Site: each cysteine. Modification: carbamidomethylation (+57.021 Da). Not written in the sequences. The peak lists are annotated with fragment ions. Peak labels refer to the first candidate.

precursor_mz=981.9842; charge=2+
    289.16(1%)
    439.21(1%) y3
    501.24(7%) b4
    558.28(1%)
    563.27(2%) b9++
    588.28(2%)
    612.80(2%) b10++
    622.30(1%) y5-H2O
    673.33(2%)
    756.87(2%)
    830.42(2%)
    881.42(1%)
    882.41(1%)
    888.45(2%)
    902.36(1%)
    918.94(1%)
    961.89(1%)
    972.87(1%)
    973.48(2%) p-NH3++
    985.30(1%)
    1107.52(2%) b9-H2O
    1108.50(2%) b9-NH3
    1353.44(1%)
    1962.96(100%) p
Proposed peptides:
#1 RTQDQRPQDVVSNYEK (90%)
PTMs: none; Molecular formula: C81H131N27O30; Calculated monoisotopic mass: 1961.9555 Da; Error: -0.8 ppm; Share of listed intensity explained: 85%; Backbone bonds with an ion: 4 of 15; Source protein: Mitochondria-eating protein (Spata18, Q0P557); Organism: Mus musculus; Measured neutral mass: 1961.954 Da; Order not fixed by the main ion series: R1-D4, Q5-D9, V11-N13, Y14-K16

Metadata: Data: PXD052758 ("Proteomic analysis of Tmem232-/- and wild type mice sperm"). Material from Mus musculus was analysed. Sample conditions: material: sperm from caudal epididymis; time: 8 weeks old; multiplexed genotypes: Tmem232 knockout and wild type. The protease here was trypsin. The mass spectrometer was timsTOF Pro. The software merged each recognised isotope cluster into one peak at charge 1.